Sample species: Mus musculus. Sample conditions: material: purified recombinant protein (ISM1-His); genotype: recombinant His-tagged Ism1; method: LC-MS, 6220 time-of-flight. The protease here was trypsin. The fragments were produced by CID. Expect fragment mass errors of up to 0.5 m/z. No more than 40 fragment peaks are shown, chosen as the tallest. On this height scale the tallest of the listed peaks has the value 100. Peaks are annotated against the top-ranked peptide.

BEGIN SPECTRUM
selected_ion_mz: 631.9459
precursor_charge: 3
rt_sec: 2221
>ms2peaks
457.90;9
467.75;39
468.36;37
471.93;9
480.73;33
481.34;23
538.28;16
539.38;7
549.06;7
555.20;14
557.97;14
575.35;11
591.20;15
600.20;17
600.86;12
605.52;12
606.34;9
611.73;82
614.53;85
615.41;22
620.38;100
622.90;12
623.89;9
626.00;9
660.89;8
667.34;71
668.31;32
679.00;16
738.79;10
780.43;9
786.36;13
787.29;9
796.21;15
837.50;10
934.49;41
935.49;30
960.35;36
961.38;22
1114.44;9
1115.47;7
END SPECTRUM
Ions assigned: 467.75 y8++, 471.93 b7-H2O++, 480.73 b7++, 538.28 y4, 539.38 y4 M+1, 555.20 y9++, 557.97 b9++, 575.35 b4, 605.52 b10-H2O++, 611.73 y10++, 614.53 b10++, 626.00 p-H2O+++, 667.34 y5, 668.31 y5 M+1, 679.00 b11++, 738.79 y12++, 780.43 y6, 786.36 b6, 796.21 y13++, 837.50 y7, 934.49 y8, 935.49 y8 M+1, 960.35 b7, 961.38 b7 M+1, 1114.44 b9, 1115.47 b9 M+1
Rank 1: [+27.9949]-TC[+71.0371]DRPNC[+71.0371]PGIEDTFR (possible)